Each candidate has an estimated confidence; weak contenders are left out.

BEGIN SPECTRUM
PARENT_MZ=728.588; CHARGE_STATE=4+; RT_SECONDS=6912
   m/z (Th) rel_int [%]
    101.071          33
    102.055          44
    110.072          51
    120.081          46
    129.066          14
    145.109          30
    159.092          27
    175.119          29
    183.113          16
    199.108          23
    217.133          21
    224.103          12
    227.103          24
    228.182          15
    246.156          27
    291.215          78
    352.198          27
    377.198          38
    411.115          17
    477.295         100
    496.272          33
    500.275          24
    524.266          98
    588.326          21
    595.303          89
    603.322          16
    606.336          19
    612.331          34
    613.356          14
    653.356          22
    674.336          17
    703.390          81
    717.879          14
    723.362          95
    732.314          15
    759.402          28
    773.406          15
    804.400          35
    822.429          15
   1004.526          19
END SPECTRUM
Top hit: (+144.10)-TMFAQVES(+79.97)DDEESK(+144.10)NEPEWK(+144.10)
Certainty: 90%
Alternatives: n/a
Modifications: an iTRAQ 4-plex tag on the N-terminus, phosphorylation on S8, an iTRAQ 4-plex tag on K14 and an iTRAQ 4-plex tag on K20
Formula: C114[13C]9H188N28[15N]3O46PS
Calculated mass: 2910.2996 Da
Intensity explained: 73%
Bonds covered: 12 of 19
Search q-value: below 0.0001
Species: Mus musculus
Precursor neutral mass: 2910.323 Da
Order not fixed by the main ion series: E7-E11, S13-E16
Assigned peaks:
101.071  imm(Q)
102.055  imm(E)
120.081  imm(F)
145.109  whole tag
159.092  imm(W)
199.108  internal-EP-CO
227.103  internal-EP
246.156  b1
291.215  y1
352.198  y4^2
377.198  b2
477.295  y2
496.272  a3
524.266  b3
588.326  y3-H2O
595.303  b4
603.322  internal-ESK(+144.10)N
606.336  y3
653.356  y8^2
703.390  y4
717.879  y9^2
723.362  b5
822.429  b6

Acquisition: The biological source of the sample is Mus musculus. Recorded for this sample: material: primary astrocytes; extract: singly phosphorylated peptides; fraction: 2. Proteolysis: trypsin. Spectra from Q Exactive.